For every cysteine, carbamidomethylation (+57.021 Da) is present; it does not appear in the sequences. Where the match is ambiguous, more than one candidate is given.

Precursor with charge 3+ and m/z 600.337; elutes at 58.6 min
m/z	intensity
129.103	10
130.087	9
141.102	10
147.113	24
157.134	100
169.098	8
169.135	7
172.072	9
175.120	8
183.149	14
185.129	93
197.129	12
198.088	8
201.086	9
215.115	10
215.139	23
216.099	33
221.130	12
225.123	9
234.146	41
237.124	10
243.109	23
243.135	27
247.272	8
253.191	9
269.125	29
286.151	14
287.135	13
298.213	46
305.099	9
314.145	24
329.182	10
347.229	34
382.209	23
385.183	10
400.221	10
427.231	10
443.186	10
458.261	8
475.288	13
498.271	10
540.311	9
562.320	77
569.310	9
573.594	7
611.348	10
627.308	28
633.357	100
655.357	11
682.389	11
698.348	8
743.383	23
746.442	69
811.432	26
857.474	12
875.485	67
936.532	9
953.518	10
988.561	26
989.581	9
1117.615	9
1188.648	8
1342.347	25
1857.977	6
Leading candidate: ALIAGGGAAEIEIASQLSK, 99%
Molecular formula: C78H135N21O27
Calculated mass: 1797.9836 Da
From protein: T-complex protein 1 subunit delta (SMACR_00605, A0A8S8ZHD3)
Residues: 413-431
Species: Sordaria macrospora
Precursor neutral mass: 1797.989 Da
Interpreted peaks:
m/z 129.10: y1-H2O
m/z 130.09: y1-NH3
m/z 147.11: y1
m/z 157.13: a2
m/z 172.07: int GGG
m/z 185.13: b2
m/z 198.09: int SQ-H2O
m/z 201.09: int AE
m/z 215.14: int EI-CO
m/z 216.10: int SQ
m/z 225.12: int EI-H2O
m/z 234.15: y2
m/z 243.11: int AGGG
m/z 243.14: int EI
m/z 269.13: int ASQ-H2O
m/z 287.14: int ASQ
m/z 298.21: b3
m/z 329.18: int SQL
m/z 347.23: y3
m/z 400.22: int IASQ
m/z 458.26: y4-NH3
m/z 475.29: y4
m/z 540.31: b7
m/z 562.32: y5
m/z 611.35: b8
m/z 633.36: y6
m/z 682.39: b9
m/z 746.44: y7
m/z 811.43: b10
m/z 857.47: y8-H2O
m/z 875.49: y8
m/z 988.56: y9
m/z 1117.62: y10
m/z 1188.65: y11

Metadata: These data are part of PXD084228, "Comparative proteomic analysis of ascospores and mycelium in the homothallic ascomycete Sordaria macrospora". The sample under study is from Sordaria macrospora. The study compares the proteomes of wild-type Sordaria macrospora sexual spores (ascospores) and vegetative mycelium to understand spore stress resistance. Three biological replicates per stage were analysed by label-free quantitative LC-MS after gel fractionation of each sample. Experimental condition: genotype: wild type; medium: SWG medium. Proteolytic enzyme: trypsin. Precursors were fragmented using HCD; instrument: Q Exactive HF.